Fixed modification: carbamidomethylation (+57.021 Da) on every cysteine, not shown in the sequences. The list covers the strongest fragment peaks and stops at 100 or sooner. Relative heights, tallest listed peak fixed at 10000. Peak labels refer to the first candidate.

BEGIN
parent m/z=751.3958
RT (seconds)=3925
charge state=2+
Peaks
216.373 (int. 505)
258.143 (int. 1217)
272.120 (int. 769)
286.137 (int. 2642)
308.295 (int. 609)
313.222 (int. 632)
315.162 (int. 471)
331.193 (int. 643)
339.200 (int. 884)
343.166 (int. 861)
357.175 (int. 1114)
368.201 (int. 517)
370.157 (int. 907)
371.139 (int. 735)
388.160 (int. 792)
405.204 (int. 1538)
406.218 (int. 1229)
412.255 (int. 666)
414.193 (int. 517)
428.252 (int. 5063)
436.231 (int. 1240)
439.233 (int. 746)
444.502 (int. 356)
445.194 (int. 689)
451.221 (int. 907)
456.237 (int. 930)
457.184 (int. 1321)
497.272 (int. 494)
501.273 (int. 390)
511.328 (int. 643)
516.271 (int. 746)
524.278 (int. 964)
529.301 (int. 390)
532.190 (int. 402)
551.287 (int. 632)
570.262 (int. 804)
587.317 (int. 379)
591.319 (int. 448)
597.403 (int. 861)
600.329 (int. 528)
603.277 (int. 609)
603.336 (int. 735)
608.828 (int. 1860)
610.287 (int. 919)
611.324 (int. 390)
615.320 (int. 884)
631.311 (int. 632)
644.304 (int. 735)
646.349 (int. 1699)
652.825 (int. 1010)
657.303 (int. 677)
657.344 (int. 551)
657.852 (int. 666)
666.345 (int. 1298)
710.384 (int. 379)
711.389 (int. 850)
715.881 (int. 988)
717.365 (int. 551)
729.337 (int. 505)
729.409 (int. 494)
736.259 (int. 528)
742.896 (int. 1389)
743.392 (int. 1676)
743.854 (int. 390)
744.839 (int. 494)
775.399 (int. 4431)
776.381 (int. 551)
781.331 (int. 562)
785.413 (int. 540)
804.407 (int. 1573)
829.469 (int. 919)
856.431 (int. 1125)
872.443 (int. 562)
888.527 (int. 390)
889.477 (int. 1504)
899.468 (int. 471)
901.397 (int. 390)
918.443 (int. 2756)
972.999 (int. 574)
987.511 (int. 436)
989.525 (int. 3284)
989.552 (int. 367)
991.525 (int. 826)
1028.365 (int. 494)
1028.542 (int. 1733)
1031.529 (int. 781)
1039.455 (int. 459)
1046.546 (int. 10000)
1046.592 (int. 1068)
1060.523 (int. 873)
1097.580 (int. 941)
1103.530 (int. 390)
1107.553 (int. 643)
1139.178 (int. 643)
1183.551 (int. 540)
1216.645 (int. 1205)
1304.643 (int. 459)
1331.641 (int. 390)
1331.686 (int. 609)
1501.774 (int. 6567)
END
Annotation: {"405.204": "y3", "646.349": "y5", "775.399": "y6", "989.525": "y8", "1046.546": "y9", "1216.645": "y11", "608.828": "y11(2+)", "1331.686": "y12", "666.345": "y12(2+)", "715.881": "y13(2+)", "286.137": "b3", "343.166": "b4", "456.237": "b5", "856.431": "b9", "1097.580": "b11", "501.273": "y4-NH3", "436.231": "y7-NH3(2+)", "1028.542": "y9-H2O", "600.329": "y11-NH3(2+)", "657.344": "y12-H2O(2+)", "258.143": "a3", "428.252": "a5", "742.896": "prec-NH3(2+)", "1501.774": "prec", "657.852": "y12-H2O(2+) M+1", "743.392": "prec-NH3(2+) M+1"}
Call: AVDGIGTIEQITER (0.99)
Elemental formula: C63H108N18O24
Matched intensity: 51%
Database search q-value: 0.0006
Taxon: Flavobacterium johnsoniae
Cleavage: one end was not made by the enzyme

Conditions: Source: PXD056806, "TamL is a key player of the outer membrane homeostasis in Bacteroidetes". The sample analysed here came from Flavobacterium johnsoniae. The sample: medium: CYE medium. Enzymatic digestion was performed using trypsin. Data were collected on timsTOF Pro.